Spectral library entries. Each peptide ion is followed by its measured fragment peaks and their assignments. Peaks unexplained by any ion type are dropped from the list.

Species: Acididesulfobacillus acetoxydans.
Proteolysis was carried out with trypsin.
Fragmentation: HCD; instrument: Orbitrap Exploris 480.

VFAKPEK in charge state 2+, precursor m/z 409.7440
120.081 [63] [imm F]
129.103 [52] [y1-H2O]
130.087 [8] [y1-NH3]
147.113 [13] [y1]
200.141 [7] [int(AK)]
219.150 [71] [a2]
227.104 [9] [int(PE)]
247.145 [20] [b2]
276.156 [5] [y2]
355.203 [11] [y3-H2O]
360.210 [36] [y6 2+]
373.210 [100] [y3]
501.307 [18] [y4]
554.334 [8] [y5-H2O]
572.343 [90] [y5]
701.406 [4] [y6-H2O]
719.413 [84] [y6]
Assignment confidence: secure

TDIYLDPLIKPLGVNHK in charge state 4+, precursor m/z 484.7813
110.072 [20] [imm H]
129.103 [69] [y1-H2O]
136.076 [53] [imm Y]
147.114 [12] [y1]
183.150 [21] [int(PL-CO)]
189.089 [19] [a2]
201.124 [21] [int(DI-CO)]
211.145 [34] [int(PL)]
217.084 [36] [b2]
229.120 [13] [int(DI)]
242.189 [14] [int(IK)]
249.162 [44] [int(IY-CO)]
277.157 [20] [int(IY)]
324.231 [12] [int(PLI)]
326.174 [13] [int(LDP)]
330.167 [35] [b3]
392.185 [22] [int(DIY)]
405.925 [35] [y11 3+]
493.229 [22] [b4]
554.308 [12] [y5]
559.861 [13] [y10 2+]
599.878 [12] [y11-NH3 2+]
608.386 [100] [y11 2+]
665.900 [24] [y12 2+]
722.446 [20] [y13 2+]
764.447 [89] [y7]
892.542 [21] [y8]
Assignment confidence: secure